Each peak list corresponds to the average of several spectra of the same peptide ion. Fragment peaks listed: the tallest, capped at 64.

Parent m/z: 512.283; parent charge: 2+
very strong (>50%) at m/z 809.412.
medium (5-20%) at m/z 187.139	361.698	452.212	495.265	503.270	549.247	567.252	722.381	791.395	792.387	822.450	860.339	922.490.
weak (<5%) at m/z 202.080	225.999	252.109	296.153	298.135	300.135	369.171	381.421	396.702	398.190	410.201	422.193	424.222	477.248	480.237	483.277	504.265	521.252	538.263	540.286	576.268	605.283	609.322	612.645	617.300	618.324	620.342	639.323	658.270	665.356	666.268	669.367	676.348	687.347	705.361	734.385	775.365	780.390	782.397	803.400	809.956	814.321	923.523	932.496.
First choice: TLSGGLHNPK [confident, 99%]
Matched intensity: 60%
Labelled peaks: 495.265 y4, 665.356 y6, 722.381 y7, 361.698 y7(2+), 809.412 y8, 922.490 y9, 780.390 b8, 477.248 y4-H2O, 296.153 y5-NH3(2+), 705.361 y7-NH3, 791.395 y8-H2O, 792.387 y8-NH3, 396.702 y8-NH3(2+), 398.190 b5-H2O, 187.139 a2, 503.270 precursor-H2O(2+), 202.080 int(SGG), 252.109 int(HN)

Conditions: Species of origin: Zea mays. Acquired with CID fragmentation.